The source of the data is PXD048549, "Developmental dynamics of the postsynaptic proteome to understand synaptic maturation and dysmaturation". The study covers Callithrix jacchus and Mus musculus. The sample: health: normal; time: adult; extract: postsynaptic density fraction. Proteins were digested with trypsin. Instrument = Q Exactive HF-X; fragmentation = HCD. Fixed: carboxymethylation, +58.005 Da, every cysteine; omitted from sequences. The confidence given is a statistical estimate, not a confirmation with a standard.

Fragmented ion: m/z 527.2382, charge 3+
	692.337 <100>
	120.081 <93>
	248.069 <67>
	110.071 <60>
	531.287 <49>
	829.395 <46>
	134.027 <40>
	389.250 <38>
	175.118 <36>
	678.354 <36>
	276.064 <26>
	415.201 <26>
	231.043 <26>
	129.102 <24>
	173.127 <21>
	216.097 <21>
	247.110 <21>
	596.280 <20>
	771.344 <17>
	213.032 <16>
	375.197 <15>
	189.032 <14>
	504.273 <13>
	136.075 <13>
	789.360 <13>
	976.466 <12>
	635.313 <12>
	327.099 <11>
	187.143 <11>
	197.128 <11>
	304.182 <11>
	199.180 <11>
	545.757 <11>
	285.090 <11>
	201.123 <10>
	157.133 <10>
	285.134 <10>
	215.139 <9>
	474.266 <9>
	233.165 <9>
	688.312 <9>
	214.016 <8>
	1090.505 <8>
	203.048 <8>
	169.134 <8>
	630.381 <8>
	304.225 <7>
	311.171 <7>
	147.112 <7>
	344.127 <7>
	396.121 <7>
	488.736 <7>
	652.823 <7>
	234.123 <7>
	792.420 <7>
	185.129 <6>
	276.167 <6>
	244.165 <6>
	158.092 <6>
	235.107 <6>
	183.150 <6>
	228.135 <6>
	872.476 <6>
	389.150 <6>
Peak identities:
110.071 immonium H
120.081 immonium F
158.092 y_1-NH3
175.118 y_1
187.143 internal LT-CO
197.128 internal LT-H2O
215.139 internal LT
216.097 internal TN
248.069 a_2
276.064 b_2
276.167 y_2
285.134 internal FH
389.150 b_3
389.250 y_3
415.201 y_7++
488.736 y_8++
504.273 y_4
545.757 y_9++
596.280 y_10++
635.313 y_5
652.823 y_11++
692.337 y_6
829.395 y_7
976.466 y_8
1090.505 y_9
Peptide call: NCLTNFHGMDLTR
How sure: 99%
Other candidates: -
Modifications: only the fixed ones
Error: +0.6 ppm
Cleavages seen: 11 of 12
Measured neutral mass: 1578.693 Da
Residues the ladder does not order: N1-C2